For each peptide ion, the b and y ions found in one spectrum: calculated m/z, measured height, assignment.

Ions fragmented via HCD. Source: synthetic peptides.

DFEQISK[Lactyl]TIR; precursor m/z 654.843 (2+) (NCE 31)
	175.119 <209> y1
	263.103 <458> b2
	288.203 <113> y2
	338.703 <17> y5^2
	389.251 <230> y3
	392.145 <200> b3
	395.245 <25> y6^2
	511.245 <11> b8^2
	520.204 <111> b4
	589.367 <178> y4
	597.330 <8> y9^2
	633.288 <59> b5
	676.399 <1000> y5
	789.483 <685> y6
	917.541 <410> y7
	1046.584 <334> y8

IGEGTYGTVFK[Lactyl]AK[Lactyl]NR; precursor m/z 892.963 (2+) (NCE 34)
	171.113 <82> b2
	175.119 <294> y1
	289.162 <121> y2
	300.155 <47> b3
	357.177 <35> b4
	458.225 <28> b5
	489.278 <202> y3
	560.315 <389> y4
	760.431 <300> y5
	907.500 <720> y6
	1006.568 <397> y7
	1107.616 <275> y8
	1164.637 <1000> y9
	1327.700 <467> y10
	1428.748 <78> y11
	1485.770 <126> y12
	1671.834 <44> y14

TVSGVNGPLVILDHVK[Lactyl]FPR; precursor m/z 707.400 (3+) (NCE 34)
	175.119 <86> y1
	201.123 <509> b2
	272.172 <197> y2
	288.155 <66> b3
	345.177 <73> b4
	419.240 <185> y3
	428.245 <44> y6^2
	444.245 <19> b5
	485.759 <21> y7^2
	542.301 <67> y8^2
	598.843 <141> y9^2
	615.310 <8> b7
	619.356 <249> y4
	648.377 <95> y10^2
	704.919 <33> y11^2
	718.425 <176> y5
	753.446 <315> y12^2
	781.956 <296> y13^2
	838.978 <221> y14^2
	855.484 <549> y6
	888.512 <28> y15^2
	917.023 <51> y16^2
	960.539 <196> y17^2
	970.510 <481> y7
	1083.595 <674> y8
	1196.679 <1000> y9
	1295.747 <316> y10
	1408.831 <71> y11
	1501.837 <25> b15
	1505.884 <146> y12
	1562.905 <77> y13
	1676.948 <25> y14

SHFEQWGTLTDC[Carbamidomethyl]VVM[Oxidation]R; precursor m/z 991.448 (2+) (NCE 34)
	175.119 <352> y1
	225.098 <1000> b2
	372.167 <411> b3
	501.209 <252> b4
	629.268 <212> b5
	815.347 <85> b6

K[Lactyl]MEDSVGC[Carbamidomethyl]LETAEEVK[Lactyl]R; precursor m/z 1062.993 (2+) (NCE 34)
	175.119 <516> y1
	332.164 <897> b2
	375.235 <401> y2
	461.206 <744> b3
	474.303 <387> y3
	576.233 <385> b4
	603.346 <497> y4
	663.265 <135> b5
	732.389 <389> y5
	762.334 <112> b6
	803.426 <563> y6
	904.473 <1000> y7
	1033.516 <907> y8
	1146.600 <771> y9
	1363.652 <619> y11

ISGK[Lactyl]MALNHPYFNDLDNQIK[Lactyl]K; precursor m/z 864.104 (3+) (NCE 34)
	147.113 <129> y1
	201.123 <393> b2
	258.145 <364> b3
	347.229 <1000> y2
	458.261 <166> b4
	460.313 <263> y3
	588.372 <73> y4
	660.339 <44> b6
	702.414 <334> y5
	783.894 <70> y12^2
	817.441 <204> y6
	852.423 <44> y13^2
	909.444 <48> y14^2
	930.525 <205> y7
	965.987 <63> y15^2
	1001.505 <185> y16^2
	1024.524 <70> b9
	1045.552 <147> y8
	1067.025 <205> y17^2
	1159.595 <320> y9
	1195.594 <83> y19^2
	1239.110 <186> y20^2
	1306.664 <191> y10
	1469.727 <95> y11
	1566.780 <706> y12
	1703.839 <71> y13

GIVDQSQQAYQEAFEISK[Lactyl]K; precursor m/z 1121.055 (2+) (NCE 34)
	147.113 <263> y1
	171.113 <565> b2
	270.181 <293> b3
	347.229 <498> y2
	385.208 <246> b4
	434.261 <1000> y3
	547.345 <627> y4
	676.388 <489> y5
	823.456 <406> y6
	894.493 <367> y7
	1023.536 <374> y8
	1151.594 <452> y9
	1314.658 <701> y10
	1385.695 <656> y11
	1513.753 <335> y12
	1641.812 <165> y13
	1728.844 <221> y14

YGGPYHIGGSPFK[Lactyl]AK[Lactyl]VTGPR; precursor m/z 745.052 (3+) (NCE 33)
	175.119 <48> y1
	221.092 <28> b2
	272.172 <48> y2
	278.114 <9> b3
	329.193 <248> y3
	365.216 <25> y6^2
	400.735 <19> y7^2
	430.241 <452> y4
	495.227 <12> b10^2
	500.793 <51> y8^2
	529.309 <416> y5
	538.230 <10> b5
	543.754 <20> b11^2
	574.327 <75> y9^2
	617.288 <9> b12^2
	622.854 <113> y10^2
	675.289 <108> b6
	717.346 <29> b13^2
	729.425 <492> y6
	788.373 <203> b7
	800.462 <1000> y7
	845.394 <35> b8
	848.462 <18> y15^2
	852.923 <11> b15^2
	902.416 <64> b9
	978.521 <10> y17^2
	989.448 <290> b10
	1000.579 <435> y8
	1035.542 <21> y19^2
	1147.647 <126> y9
	1233.569 <197> b12
	1244.700 <45> y10
	1433.685 <50> b13
	1445.775 <41> y13
	1504.722 <85> b14
	1558.859 <14> y14

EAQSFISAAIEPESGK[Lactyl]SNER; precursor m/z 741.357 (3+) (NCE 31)
	175.119 <674> y1
	201.087 <9> b2
	304.162 <70> y2
	329.146 <111> b3
	353.180 <30> y5^2
	418.204 <100> y3
	505.237 <147> y4
	538.254 <706> y9^2
	563.246 <27> b5
	659.318 <19> y11^2
	676.330 <38> b6
	705.353 <90> y5
	730.355 <9> y13^2
	762.374 <249> y6
	763.362 <94> b7
	830.413 <19> y15^2
	849.406 <274> y7
	859.418 <10> b16^2
	905.436 <131> b9
	978.449 <85> y8
	1011.492 <52> y18^2
	1075.501 <1000> y9
	1204.544 <197> y10
	1317.628 <89> y11
	1388.665 <26> y12